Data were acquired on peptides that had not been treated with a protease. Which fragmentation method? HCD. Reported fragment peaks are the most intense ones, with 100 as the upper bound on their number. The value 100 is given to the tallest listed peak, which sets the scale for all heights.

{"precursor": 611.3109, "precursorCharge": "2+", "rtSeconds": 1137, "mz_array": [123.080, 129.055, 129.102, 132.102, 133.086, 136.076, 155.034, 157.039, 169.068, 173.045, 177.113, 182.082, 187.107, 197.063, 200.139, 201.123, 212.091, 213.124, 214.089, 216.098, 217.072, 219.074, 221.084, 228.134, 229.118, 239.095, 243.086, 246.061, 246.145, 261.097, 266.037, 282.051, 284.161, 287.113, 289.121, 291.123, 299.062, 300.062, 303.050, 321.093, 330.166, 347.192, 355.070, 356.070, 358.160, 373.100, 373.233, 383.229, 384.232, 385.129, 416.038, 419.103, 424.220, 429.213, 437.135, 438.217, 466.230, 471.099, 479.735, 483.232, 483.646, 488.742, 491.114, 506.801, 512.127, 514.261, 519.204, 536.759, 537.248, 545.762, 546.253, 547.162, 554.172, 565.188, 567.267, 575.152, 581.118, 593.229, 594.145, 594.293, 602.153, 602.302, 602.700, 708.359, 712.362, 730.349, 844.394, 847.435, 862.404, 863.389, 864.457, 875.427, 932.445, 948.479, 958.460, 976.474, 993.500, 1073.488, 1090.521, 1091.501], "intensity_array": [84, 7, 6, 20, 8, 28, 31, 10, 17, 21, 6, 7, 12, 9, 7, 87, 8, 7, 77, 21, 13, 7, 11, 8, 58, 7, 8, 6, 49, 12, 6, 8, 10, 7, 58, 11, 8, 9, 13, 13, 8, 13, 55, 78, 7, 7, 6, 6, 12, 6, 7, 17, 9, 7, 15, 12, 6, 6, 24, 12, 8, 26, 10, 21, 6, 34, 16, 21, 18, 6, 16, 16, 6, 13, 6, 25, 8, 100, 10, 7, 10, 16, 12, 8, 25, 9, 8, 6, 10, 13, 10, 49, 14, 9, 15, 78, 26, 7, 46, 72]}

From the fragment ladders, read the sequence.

A precursor at m/z 611.3109 with charge 2+ means a neutral mass of 1220.607 Da.

The y series goes from the C-terminus, and its starting value is water plus a proton (19.018):
y1 132.102: +113.084 = L/I
y2 246.145: +114.043 = N
y3 347.192: +101.047 = T
y 708.359: +361.167 = an unresolved gap
y 864.457: +156.098 = R
y 993.500: +129.043 = E
MH+ minus the last y ion: 228.11 = possibly D + L/I, or E + V (order not shown)

In the b series, reading runs from the N-terminus and begins at a proton (1.007):
b2 229.118: +228.111 = possibly D + L/I, or E + V, or M + P (order not shown)
b3 358.160: +129.042 = E
b4 514.261: +156.101 = R
b6 712.362: +198.101 = possibly P + T (order not shown)
b7 875.427: +163.065 = Y
b8 976.474: +101.047 = T
b9 1090.521: +114.047 = N
Step from the last b ion to MH+ less water: 113.08 = L/I

The steps fix (228.111 Da)ER(198.101 Da)YTNL, where a mass stands for residues that they leave open. L is written for L/I.

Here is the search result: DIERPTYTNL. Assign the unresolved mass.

DI accounts for the 228.111 gap (calc. 228.111).
PT accounts for the 198.101 gap (calc. 198.100).
The whole peptide comes to 1220.604 Da, against 1220.607 measured.

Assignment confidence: 99%
Marked peaks: 201.12 -> a2 | 976.47 -> b8 | 229.12 -> b2 | 246.15 -> y2 | 875.43 -> b7 | 1090.52 -> b9 | 514.26 -> b4 | 136.08 -> immonium Y | 993.50 -> y8 | 488.74 -> b8^2 | 712.36 -> b6 | 479.74 -> b8-H2O^2 | 536.76 -> b9-H2O^2 | 132.10 -> y1 | 537.25 -> b9-NH3^2 | 602.30 -> precursor-H2O^2 | 958.46 -> b8-H2O | 347.19 -> y3 | 438.22 -> b7^2 | 864.46 -> y7 | 948.48 -> a8 | 424.22 -> y7-NH3^2 | 330.17 -> a3 | 228.13 -> y2-H2O | 708.36 -> y6 | 1073.49 -> b9-NH3 | 594.29 -> b5-NH3 | 358.16 -> b3 | 429.21 -> b7-H2O^2 | 545.76 -> b9^2 | 847.44 -> y7-NH3